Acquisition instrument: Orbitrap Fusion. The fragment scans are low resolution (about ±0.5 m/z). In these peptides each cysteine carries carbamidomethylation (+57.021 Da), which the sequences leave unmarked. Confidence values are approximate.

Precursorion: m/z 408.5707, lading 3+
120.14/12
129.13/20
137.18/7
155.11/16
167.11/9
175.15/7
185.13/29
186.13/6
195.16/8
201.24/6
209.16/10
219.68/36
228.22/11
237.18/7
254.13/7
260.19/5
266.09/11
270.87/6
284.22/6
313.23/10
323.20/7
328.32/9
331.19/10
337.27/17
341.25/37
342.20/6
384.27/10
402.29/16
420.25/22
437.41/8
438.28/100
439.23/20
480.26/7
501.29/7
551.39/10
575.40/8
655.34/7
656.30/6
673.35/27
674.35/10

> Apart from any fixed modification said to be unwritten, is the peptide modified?
Yes, namely a heavy SILAC label on K1 and a heavy SILAC label on R12.

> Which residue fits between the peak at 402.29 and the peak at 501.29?
Here the gap is 99.00, a match for valine (V) with its residue mass of 99.07.

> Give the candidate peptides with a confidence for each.
K(+8)GHAVGDIPGVR(+10) (near certain)

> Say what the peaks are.
167.11 -> y1-H2O, 185.13 -> y1, 219.68 -> y4^2, 284.22 -> y2, 313.23 -> b3-H2O, 323.20 -> y3-H2O, 328.32 -> b7-H2O^2, 331.19 -> b3, 337.27 -> b7^2, 341.25 -> y3, 384.27 -> b4-H2O, 402.29 -> b4, 420.25 -> y4-H2O, 438.28 -> y4, 439.23 -> y4 iso1, 501.29 -> b5, 551.39 -> y5, 655.34 -> b7-H2O, 673.35 -> b7, 674.35 -> b7 iso1

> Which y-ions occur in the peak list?
y1, y2, y3, y4 and y5.